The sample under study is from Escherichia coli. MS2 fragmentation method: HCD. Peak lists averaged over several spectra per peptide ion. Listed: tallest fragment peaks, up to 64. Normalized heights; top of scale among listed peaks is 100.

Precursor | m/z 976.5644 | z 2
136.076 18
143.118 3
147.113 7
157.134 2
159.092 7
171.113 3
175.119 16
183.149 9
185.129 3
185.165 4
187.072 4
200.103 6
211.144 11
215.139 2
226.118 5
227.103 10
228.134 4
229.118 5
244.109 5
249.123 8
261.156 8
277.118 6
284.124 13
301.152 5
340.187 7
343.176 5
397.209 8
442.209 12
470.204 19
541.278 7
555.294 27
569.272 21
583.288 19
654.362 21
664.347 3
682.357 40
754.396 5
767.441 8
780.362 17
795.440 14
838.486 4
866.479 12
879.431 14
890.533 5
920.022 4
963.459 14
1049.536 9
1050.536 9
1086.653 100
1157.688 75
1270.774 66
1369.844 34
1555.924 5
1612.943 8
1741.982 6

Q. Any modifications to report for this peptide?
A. Nope.

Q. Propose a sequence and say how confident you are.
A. LPEGWVIAPVSTVTTLIR (confident)

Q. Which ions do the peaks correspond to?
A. internal IA-28 157.134, Imm-W 159.092, y_1 175.119, a_2 183.149, internal IA 185.129, internal EG 187.072, b_2 211.144, internal TL 215.139, internal PE 227.103, internal GW 244.109, internal PEG 284.124, b_3 340.187, internal GWV 343.176, b_4 397.209, internal PEGW 470.204, a_5 555.294, internal PEGWV 569.272, b_5 583.288, a_6 654.362, b_6-18 664.347, b_6 682.357, a_7 767.441, b_7 795.440, a_8 838.486, b_8 866.479, y_8 890.533, y_17^2 920.022, y_10 1086.653, y_11 1157.688, y_12 1270.774, y_13 1369.844, y_14 1555.924, y_15 1612.943, y_16 1741.982

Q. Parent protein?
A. Type I restriction enzyme EcoKI specificity subunit (hsdS, P05719), residues 6 to 23.

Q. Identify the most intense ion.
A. m/z 1086.653: y_10, the last 10 residues (PVSTVTTLIR), charge 1+.